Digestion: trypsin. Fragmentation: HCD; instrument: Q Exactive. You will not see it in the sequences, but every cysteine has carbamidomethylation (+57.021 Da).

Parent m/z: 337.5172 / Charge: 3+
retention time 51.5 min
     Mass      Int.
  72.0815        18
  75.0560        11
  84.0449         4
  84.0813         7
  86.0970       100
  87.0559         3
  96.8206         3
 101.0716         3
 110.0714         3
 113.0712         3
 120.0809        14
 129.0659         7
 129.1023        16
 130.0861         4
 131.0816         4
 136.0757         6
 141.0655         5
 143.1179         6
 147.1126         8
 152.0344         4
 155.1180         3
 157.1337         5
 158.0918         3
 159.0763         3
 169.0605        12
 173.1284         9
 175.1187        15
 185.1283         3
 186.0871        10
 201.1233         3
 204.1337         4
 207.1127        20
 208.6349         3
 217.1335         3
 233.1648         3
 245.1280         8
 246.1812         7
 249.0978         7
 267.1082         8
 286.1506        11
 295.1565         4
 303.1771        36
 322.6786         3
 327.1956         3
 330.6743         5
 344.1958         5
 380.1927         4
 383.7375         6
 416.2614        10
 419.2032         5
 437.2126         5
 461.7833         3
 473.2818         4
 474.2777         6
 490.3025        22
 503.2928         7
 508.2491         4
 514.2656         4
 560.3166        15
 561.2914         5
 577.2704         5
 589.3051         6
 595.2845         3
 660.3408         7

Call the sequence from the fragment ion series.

The precursor ion (m/z 337.5172, charge 3+) has a neutral mass of 1009.530 Da.

y series, C-terminal end first, starting from the mass of water plus a proton (19.018):
y1 175.1187: +156.1009 = R
y2 303.1771: +128.0584 = Q
y3 416.2614: +113.0843 = L/I
y4 503.2928: +87.0314 = S
How far from the last y ion to MH+? 507.24 = residues left unassigned

b series, read from the N-terminus, beginning at a proton (1.007):
b2 267.1082: +266.1009 = possibly E + H (order not shown)
b3 380.1927: +113.0845 = L/I
b4 437.2126: +57.0199 = G
b5 508.2491: +71.0365 = A
b6 595.2845: +87.0354 = S
Step from the last b ion to MH+ less water: 397.24 = residues left unassigned

Reading, N- to C-terminus: {266.1009}LGASLQR (unresolved stretches are given as masses). Read L as L or I.

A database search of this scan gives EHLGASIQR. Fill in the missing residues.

EH weighs 266.102, for the gap of 266.1009.
Total: 1009.530 Da calculated, 1009.530 Da from the precursor.

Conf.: firm
Assignments: {"175.1187": "y1", "303.1771": "y2", "416.2614": "y3", "208.6349": "y3^2+", "503.2928": "y4", "267.1082": "b2", "380.1927": "b3", "437.2126": "b4", "508.2491": "b5", "595.2845": "b6", "158.0918": "y1-NH3", "286.1506": "y2-NH3", "249.0978": "b2-H2O", "419.2032": "b4-H2O", "577.2704": "b6-H2O", "129.0659": "int. GA", "131.0816": "int. AS-CO", "141.0655": "int. AS-H2O", "159.0763": "int. AS", "173.1284": "int. SI-CO", "201.1233": "int. SI", "84.0449": "imm. E-H2O", "86.0970": "imm. L/I", "101.0716": "imm. Q", "110.0714": "imm. H"}